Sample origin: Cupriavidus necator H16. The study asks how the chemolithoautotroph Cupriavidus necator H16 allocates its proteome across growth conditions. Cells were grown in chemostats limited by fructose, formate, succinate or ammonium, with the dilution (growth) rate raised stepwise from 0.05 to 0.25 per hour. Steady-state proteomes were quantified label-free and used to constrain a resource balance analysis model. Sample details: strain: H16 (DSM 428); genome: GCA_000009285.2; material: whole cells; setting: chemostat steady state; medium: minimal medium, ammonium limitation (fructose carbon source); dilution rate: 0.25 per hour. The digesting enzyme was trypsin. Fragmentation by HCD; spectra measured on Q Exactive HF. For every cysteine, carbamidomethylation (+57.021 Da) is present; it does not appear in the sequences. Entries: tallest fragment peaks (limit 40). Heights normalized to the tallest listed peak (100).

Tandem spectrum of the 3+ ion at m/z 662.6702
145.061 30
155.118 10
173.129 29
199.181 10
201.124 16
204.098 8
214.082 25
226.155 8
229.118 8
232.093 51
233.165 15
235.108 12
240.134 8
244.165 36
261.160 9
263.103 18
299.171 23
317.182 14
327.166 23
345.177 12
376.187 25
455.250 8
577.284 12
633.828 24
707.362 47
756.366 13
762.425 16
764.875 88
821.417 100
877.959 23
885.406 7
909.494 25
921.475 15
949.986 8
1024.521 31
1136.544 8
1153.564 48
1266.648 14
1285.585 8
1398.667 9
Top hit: SGSLLDFIEDFTNRFPK
Match probability: 99%
Chemical formula: C91H136N22O28
Calculated monoisotopic mass: 1984.9894 Da
Precursor mass error: -0.3 ppm
Bond coverage: 12 of 16
Source protein: NADH-quinone oxidoreductase subunit D (nuoD, Q0KCS7)
Species: Cupriavidus necator
Neutral mass: 1984.989 Da
Labelled peaks: y2 (244.17) | y6 (762.43) | y7 (909.49) | y7 2+ (455.25) | y8 (1024.52) | y9 (1153.56) | y9 2+ (577.28) | y10 (1266.65) | y10 2+ (633.83) | y11 2+ (707.36) | y12 2+ (764.88) | y13 2+ (821.42) | y14 2+ (877.96) | y15 2+ (921.48) | y16 2+ (949.99) | b2 (145.06) | b3 (232.09) | b4 (345.18) | y2-H2O (226.16) | y9-NH3 (1136.54) | y12-NH3 2+ (756.37) | b3-H2O (214.08) | b4-H2O (327.17) | a3 (204.10) | a4 (317.18) | SL-CO internal (173.13) | SL internal (201.12) | LD internal (229.12) | FI-CO internal (233.17) | DF-CO internal (235.11) | FI internal (261.16) | DF internal (263.10) | LDF internal (376.19)